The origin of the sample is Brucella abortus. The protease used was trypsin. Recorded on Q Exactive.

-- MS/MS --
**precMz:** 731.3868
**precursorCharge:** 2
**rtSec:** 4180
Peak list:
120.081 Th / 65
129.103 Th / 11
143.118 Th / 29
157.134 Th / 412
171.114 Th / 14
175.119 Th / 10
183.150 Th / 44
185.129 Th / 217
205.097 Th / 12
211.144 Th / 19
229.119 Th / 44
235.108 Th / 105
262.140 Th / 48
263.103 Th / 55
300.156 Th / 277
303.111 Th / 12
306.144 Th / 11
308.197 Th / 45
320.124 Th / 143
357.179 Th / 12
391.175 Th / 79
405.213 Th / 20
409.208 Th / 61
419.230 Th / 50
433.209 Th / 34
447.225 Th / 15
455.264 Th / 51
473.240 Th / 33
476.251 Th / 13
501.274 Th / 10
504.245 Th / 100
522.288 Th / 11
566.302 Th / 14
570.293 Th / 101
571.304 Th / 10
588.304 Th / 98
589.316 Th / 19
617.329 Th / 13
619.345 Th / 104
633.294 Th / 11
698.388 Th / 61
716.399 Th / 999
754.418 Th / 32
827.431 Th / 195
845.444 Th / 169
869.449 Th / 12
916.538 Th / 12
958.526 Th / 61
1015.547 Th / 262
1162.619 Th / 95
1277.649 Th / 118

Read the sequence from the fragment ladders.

Precursor m/z 731.3868 at 2+ works out to 1460.759 Da neutral mass.

y series (read from the C-terminus; start 19.018, water plus a proton):
y2 262.140: +243.122 = possibly D + K, or R + S (order not shown)
y3 409.208: +147.068 = F
y4 522.288: +113.080 = L/I
y5 619.345: +97.057 = P
y6 716.399: +97.054 = P
y7 845.444: +129.045 = E
y8 958.526: +113.082 = L/I
y9 1015.547: +57.021 = G
y10 1162.619: +147.072 = F
y11 1277.649: +115.030 = D
Gap from the last y ion to MH+: 184.12 = possibly A + L/I (order not shown)

b series read N-terminus first; origin at a proton (1.007):
b2 185.129: +184.122 = possibly A + L/I (order not shown)
b3 300.156: +115.027 = D
b4 447.225: +147.069 = F
b5 504.245: +57.020 = G
b6 617.329: +113.084 = L/I

What the steps support is <184.122>DFGLEPPLF<243.122>; they leave the rest open. Mass does not tell L from I, so L stands for either.

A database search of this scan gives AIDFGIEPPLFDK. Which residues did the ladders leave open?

- AI: calculated 184.121, observed 184.122
- DK: calculated 243.122, observed 243.122
Whole peptide: calculated 1460.755 Da, measured 1460.759.

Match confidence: confident, 99%
Ions assigned: 120.081 F immonium, 129.103 y1-H2O, 143.118 int. GI-CO, 157.134 a2, 171.114 int. GI, 183.150 int. PL-CO, 185.129 b2, 205.097 int. FG, 211.144 int. PL, 229.119 int. ID, 235.108 int. DF-CO, 262.140 y2, 263.103 int. DF, 300.156 b3, 308.197 int. PPL, 320.124 int. DFG, 409.208 y3, 419.230 a4, 433.209 int. IDFG, 447.225 b4, 455.264 int. PPLF, 473.240 int. PLFD, 476.251 a5, 504.245 b5, 522.288 y4, 570.293 int. PPLFD, 617.329 b6, 619.345 y5, 698.388 y6-H2O, 716.399 y6, 827.431 y7-H2O, 845.444 y7, 958.526 y8, 1015.547 y9, 1162.619 y10, 1277.649 y11